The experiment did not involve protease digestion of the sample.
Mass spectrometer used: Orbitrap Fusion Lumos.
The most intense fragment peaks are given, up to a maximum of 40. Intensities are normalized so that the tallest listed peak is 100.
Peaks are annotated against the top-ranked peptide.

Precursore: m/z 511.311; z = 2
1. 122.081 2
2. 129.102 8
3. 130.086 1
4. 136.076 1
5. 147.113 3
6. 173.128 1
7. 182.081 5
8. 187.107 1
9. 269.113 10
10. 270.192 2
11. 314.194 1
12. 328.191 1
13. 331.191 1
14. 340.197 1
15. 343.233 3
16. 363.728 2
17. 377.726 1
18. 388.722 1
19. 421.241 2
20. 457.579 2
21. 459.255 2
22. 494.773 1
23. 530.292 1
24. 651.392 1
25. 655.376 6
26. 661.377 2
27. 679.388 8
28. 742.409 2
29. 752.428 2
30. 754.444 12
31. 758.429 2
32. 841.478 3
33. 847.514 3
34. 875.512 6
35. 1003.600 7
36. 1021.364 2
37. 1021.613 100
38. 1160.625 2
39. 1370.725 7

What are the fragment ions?
ion	m/z
y1 +K	147.11
y3 +PV	343.23
y7	655.38
y7²⁺	328.19
y8 +P	752.43
b2 +RI	270.19
b7	679.39
b7²⁺	340.20
b8²⁺ +P	388.72
b9 +V	875.51
y1-H2O	129.10
y1-NH3	130.09
b7-H2O	661.38
b7-H2O²⁺	331.19
b8-H2O	758.43
a7	651.39
a9	847.51
precursor	1021.61

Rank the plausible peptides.
  RIPGPGTPVK [very high, 99%]